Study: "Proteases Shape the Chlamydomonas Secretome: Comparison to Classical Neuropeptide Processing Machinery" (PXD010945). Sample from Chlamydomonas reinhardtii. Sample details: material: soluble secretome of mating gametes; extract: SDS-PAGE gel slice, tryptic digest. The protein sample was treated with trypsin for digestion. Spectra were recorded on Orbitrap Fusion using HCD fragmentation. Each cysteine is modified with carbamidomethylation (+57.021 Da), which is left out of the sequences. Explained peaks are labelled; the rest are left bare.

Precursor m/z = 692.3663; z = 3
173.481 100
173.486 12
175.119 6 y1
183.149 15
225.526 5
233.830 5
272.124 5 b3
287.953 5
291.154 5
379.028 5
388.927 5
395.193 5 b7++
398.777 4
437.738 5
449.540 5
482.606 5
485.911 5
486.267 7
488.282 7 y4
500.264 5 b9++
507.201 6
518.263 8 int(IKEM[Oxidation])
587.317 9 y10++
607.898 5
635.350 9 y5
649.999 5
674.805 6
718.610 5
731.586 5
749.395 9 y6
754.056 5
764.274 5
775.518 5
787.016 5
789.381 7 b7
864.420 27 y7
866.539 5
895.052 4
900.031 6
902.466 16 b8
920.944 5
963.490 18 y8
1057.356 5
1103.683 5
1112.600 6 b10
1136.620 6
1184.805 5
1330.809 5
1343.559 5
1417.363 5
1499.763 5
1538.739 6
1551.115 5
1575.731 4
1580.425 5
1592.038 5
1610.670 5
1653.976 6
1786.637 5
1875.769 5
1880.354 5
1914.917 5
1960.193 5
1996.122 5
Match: GDVIKEM[Oxidation]LPIVDNFELAR (confident)
Chemical formula: C92H151N23O29S
Calculated mass: 2074.0769 Da
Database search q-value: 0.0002
Protein match: GrpE protein homolog (CGE1, Q945T1)
Protein positions: 144-161
Organism: Chlamydomonas reinhardtii